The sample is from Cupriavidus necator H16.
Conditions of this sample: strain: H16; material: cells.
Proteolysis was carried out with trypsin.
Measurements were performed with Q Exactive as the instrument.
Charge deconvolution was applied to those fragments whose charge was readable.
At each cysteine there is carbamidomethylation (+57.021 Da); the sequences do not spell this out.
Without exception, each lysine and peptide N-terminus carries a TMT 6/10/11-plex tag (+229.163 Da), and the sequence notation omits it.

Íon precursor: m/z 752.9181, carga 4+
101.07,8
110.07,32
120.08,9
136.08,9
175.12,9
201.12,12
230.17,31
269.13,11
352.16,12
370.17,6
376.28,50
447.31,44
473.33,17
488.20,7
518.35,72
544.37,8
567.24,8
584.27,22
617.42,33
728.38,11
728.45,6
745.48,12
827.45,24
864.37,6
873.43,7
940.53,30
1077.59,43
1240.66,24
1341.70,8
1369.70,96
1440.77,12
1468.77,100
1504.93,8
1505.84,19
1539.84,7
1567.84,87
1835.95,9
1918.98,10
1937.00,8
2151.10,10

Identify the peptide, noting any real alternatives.
DNTPAVIHYEVVPGNTVDIQVAAK 0.99

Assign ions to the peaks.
[(1468.77, "b11"), (1369.70, "b10"), (1567.84, "b12"), (518.35, "y3"), (376.28, "y1"), (447.31, "y2"), (1077.59, "b8"), (617.42, "y4"), (110.07, "immonium H"), (230.17, "whole tag"), (940.53, "b7"), (827.45, "b6"), (1240.66, "b9"), (584.27, "int PGNTVD"), (201.12, "int TV"), (745.48, "y5"), (1440.77, "a11"), (269.13, "int PGN"), (728.38, "b5"), (1918.98, "b16-H2O"), (2151.10, "b18"), (1835.95, "b15"), (136.08, "immonium Y"), (101.07, "immonium Q"), (1937.00, "b16"), (1341.70, "a10"), (1539.84, "a12"), (370.17, "int PGNT"), (728.45, "y5-NH3")]

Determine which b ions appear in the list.
b5, b6, b7, b8, b9, b10, b11, b12, b15, b16 and b18.

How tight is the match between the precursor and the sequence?
The mass error is +1.6 ppm, as the calculated m/z is 752.9169.